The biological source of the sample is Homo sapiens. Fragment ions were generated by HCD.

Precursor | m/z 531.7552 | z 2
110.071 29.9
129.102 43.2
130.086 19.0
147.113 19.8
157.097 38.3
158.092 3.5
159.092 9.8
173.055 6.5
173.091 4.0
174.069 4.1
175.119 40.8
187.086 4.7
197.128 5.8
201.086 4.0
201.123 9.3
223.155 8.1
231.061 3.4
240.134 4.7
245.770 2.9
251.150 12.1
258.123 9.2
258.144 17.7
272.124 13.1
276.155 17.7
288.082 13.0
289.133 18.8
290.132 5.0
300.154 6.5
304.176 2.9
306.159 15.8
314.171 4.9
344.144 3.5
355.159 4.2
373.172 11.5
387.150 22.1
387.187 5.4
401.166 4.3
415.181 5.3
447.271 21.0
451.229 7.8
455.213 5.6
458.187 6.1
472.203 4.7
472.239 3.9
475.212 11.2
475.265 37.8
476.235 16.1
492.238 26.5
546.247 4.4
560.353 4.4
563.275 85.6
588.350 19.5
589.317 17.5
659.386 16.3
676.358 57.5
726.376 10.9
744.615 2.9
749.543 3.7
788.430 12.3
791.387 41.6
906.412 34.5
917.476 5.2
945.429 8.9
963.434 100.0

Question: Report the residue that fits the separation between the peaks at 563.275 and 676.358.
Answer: Difference 113.083, in line with leucine or isoleucine (L/I) (residue mass 113.084).

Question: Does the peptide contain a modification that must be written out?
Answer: Modifications to report: none.

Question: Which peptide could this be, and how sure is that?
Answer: {"VGDDIAWMR": "99%"}

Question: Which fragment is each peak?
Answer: {"y8": 963.43, "y4": 563.28, "y5": 676.36, "a2": 129.10, "y6": 791.39, "y1": 175.12, "b2": 157.10, "y7": 906.41, "y3": 492.24, "b4": 387.15, "y2-NH3": 289.13, "y2": 306.16, "b3": 272.12, "GDD internal": 288.08, "y3-NH3": 475.21, "immonium W": 159.09, "AW internal": 258.12, "y8-H2O": 945.43, "DIA internal": 300.15, "GD internal": 173.06, "y6-H2O^2": 387.19, "DDIA internal": 415.18, "y4-NH3": 546.25, "GDDI internal": 401.17, "y1-NH3": 158.09, "DDI internal": 344.14, "DD internal": 231.06}

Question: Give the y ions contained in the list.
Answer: y1, y2, y3, y4, y5, y6, y7 and y8.

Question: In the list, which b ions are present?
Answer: b2, b3 and b4.

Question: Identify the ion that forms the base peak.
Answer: Peak at m/z 963.434, assigned y8: the last 8 residues (GDDIAWMR), charge 1+.

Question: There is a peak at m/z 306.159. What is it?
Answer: m/z 306.159: y2, the last 2 residues (MR), charge 1+.